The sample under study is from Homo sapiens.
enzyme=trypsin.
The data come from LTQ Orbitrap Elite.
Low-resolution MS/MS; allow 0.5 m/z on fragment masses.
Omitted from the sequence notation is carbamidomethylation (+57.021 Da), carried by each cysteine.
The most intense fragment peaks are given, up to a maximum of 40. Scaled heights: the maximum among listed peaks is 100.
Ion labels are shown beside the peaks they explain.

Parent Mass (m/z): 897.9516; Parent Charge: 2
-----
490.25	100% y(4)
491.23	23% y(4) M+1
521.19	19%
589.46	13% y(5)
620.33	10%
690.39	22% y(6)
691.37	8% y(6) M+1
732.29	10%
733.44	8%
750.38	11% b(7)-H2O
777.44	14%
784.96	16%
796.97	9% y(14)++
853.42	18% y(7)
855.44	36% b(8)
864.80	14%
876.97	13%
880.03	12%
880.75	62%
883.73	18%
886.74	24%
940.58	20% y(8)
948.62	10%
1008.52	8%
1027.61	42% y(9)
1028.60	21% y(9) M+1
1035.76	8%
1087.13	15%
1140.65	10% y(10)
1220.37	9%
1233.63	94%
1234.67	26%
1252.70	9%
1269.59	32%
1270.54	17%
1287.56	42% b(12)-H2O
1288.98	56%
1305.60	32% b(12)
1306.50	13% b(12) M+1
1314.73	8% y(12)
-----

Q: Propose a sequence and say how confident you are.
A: TTYDSSLSSYTVPLEK[+4.0251]
Confidence in the match: secure

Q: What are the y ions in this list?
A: y4, y5, y6, y7, y8, y9, y10, y12 and y14.

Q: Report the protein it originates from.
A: Ataxin-2-like protein (ATXN2L, Q8WWM7), residues 268 to 283.

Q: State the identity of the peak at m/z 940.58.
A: m/z 940.58 is assigned as y(8), that is, the last 8 residues (SYTVPLEK), charge 1+.

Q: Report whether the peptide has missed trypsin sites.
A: Count: 0.